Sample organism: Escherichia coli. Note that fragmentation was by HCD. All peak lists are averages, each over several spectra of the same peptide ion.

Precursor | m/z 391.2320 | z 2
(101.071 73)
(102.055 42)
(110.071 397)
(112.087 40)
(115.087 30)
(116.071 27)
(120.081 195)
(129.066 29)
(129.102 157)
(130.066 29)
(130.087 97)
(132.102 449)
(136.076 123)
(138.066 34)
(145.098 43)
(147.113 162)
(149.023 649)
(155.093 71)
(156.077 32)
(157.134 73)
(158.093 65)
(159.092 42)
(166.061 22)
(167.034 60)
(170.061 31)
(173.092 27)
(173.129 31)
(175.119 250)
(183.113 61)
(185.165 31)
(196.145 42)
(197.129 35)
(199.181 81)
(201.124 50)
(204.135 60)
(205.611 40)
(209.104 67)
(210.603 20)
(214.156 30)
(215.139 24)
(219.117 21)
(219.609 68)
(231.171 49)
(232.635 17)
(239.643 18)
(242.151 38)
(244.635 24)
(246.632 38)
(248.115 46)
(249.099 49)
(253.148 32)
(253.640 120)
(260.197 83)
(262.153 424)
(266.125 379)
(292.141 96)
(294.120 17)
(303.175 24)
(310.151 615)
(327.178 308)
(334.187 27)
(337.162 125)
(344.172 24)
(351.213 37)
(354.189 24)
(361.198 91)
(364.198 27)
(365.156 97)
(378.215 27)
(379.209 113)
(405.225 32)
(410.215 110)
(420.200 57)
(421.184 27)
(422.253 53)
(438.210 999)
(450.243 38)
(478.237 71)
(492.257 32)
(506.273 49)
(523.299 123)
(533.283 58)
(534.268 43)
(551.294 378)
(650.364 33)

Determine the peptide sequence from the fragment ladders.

The precursor ion at m/z 391.2320 carries charge 2+, so its neutral mass is 780.449 Da.

From the N-terminus, the b series, with one proton (1.007) as its origin:
b2 173.092: +172.085 = a gap that fits A + T (order open)
b3 310.151: +137.059 = H
b4 438.210: +128.059 = Q
b5 551.294: +113.084 = L/I
b6 650.364: +99.070 = V
Remaining mass between the last b ion and MH+ - H2O: 113.08 = L/I

From these steps alone: {172.085}HQLVL. Any L could be I.

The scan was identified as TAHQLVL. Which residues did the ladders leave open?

172.085 Da is TA, whose residues add up to 172.085.
Calculated mass 780.449 Da; observed 780.449 Da.

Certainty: 95%
Fragment ions: b4 at 438.21, b3 at 310.15, y1 at 132.10, imm. H at 110.07, b5 at 551.29, internal AHQ at 337.16, a5 at 523.30, internal HQL at 379.21, a4 at 410.22, b3-H2O at 292.14, imm. Q at 101.07, b4^2 at 219.61, b5-H2O at 533.28, b4-H2O at 420.20, y2 at 231.17, a2 at 145.10, b5-NH3 at 534.27, internal AHQL at 450.24, b6 at 650.36, b4-NH3 at 421.18, b2 at 173.09, b4-H2O^2 at 210.60